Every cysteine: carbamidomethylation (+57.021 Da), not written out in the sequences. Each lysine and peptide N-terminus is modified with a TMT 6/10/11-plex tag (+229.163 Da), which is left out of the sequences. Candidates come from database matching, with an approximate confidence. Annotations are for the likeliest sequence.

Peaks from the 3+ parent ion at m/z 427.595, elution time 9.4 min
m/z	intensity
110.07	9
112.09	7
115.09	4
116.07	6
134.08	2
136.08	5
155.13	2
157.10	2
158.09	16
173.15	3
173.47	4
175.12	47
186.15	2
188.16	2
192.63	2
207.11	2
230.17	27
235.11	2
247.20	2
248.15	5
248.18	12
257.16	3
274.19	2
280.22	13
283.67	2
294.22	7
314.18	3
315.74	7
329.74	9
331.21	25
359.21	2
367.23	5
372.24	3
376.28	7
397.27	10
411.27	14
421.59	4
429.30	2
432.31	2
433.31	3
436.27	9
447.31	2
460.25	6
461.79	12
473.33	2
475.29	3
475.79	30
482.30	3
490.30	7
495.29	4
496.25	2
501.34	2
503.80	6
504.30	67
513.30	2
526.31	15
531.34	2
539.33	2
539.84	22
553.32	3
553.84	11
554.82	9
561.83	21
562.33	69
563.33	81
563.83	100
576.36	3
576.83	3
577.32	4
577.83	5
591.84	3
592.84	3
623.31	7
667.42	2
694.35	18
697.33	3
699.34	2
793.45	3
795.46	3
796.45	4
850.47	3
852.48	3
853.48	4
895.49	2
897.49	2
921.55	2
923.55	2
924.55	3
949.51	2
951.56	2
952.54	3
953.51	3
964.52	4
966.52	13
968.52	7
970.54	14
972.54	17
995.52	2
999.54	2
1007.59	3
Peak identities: y1 at 175.12; y2 at 274.19; y3 at 331.21; y4 at 460.25; y5 at 623.31; y6 at 694.35; b1^2 at 294.22; b2^2 at 329.74; b3^2 at 411.27; b4^2 at 475.79; b5 at 1007.59; b5^2 at 504.30; b6^2 at 553.84; y1-NH3 at 158.09; y2-NH3 at 257.16; y3-NH3 at 314.18; b5-H2O^2 at 495.29; prec-H2O^3 at 421.59; imm. R-NH3 at 112.09; imm. Y at 136.08; intact tag at 230.17
Peptide: KAYEGVR
Chance of being right: 99%
Elemental formula: C52[13C]8H99N13[15N]2O15
Calculated mass: 1279.7654 Da
Explained intensity: 34%
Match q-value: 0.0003
Source protein: Putative rho-GTPase-activating protein (CTHT_0029220, G0S834)
Position in protein: 76-82
Organism: Chaetomium thermophilum
Precursor neutral mass: 1279.763 Da

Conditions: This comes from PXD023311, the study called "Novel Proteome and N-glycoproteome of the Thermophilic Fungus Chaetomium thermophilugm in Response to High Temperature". Organism: Thermochaetoides thermophila. Sample conditions: strain: CGMCC 3.17990; material: mycelium; medium: CCM medium; time: 3 days growth; temperature: 30, 50 and 55 °C mixed in one TMT set; fraction: 13. Protein cleavage by trypsin. Data were collected with HCD fragmentation on Q Exactive Plus.